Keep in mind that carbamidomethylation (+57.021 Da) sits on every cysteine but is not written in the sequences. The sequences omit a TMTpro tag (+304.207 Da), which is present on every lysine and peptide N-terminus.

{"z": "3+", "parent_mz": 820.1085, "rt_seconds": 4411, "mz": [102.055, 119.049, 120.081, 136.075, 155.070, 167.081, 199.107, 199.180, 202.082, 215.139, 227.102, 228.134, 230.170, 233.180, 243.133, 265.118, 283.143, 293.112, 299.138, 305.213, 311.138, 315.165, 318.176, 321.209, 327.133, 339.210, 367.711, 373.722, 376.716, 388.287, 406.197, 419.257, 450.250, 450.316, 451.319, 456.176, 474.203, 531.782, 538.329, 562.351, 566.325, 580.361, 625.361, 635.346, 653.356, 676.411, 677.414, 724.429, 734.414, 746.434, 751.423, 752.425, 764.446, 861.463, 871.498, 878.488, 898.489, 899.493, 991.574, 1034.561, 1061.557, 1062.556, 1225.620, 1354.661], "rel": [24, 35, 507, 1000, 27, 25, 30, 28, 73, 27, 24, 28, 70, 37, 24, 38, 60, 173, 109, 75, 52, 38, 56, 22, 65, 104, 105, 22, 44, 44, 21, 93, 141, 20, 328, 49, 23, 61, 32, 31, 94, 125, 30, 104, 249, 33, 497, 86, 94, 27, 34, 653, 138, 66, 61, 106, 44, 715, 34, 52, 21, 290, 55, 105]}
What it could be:
1. NFSVFYYEILNSPEK	0.99
Modifications: only the fixed ones | Formula: C104[13C]14H174N20[15N]4O32 | Calculated monoisotopic mass: 2457.3077 Da | Error: -1.6 ppm | Share of listed intensity explained: 89% | Cleavages seen: 14 of 14 | Residues whose order the peaks leave open: none
Labelled peaks: 136.075 is immonium Y; 899.493 is b5; 752.425 is b4; 120.081 is immonium F; 677.414 is y3; 451.319 is y1; 1062.556 is b6; 653.356 is b3; 293.112 is YE internal; 764.446 is y4; 580.361 is y2; 299.138 is YY-CO internal; 878.488 is y5; 1354.661 is b8; 635.346 is b3-H2O; 339.210 is y3++; 734.414 is b4-H2O; 566.325 is b2; 419.257 is b1; 724.429 is a4; 305.213 is intact tag; 202.082 is NS internal; 861.463 is y5-NH3; 327.133 is YY internal; 871.498 is a5; 283.143 is FY-CO internal; 1225.620 is b7; 1034.561 is a6; 311.138 is FY internal; 456.176 is YYE internal; 315.165 is LNS internal; 265.118 is YE-CO internal; 991.574 is y6; 538.329 is a2; 562.351 is y2-H2O; 199.107 is PE-CO internal; 625.361 is a3; 228.134 is LN internal; 215.139 is EI-CO internal; 746.434 is y4-H2O; 243.133 is EI internal; 227.102 is PE internal; 102.055 is immonium E; 474.203 is FYY internal; 373.722 is y4-H2O++; 406.197 is YEI internal

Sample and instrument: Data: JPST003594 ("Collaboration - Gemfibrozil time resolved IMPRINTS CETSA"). Sample from Homo sapiens. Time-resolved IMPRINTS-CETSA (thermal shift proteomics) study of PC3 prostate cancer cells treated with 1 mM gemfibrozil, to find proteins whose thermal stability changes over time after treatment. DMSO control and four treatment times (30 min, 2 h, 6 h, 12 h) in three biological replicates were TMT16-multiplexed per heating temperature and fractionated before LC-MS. The proteins had been digested by trypsin. Instrument: Q Exactive; fragmentation: HCD.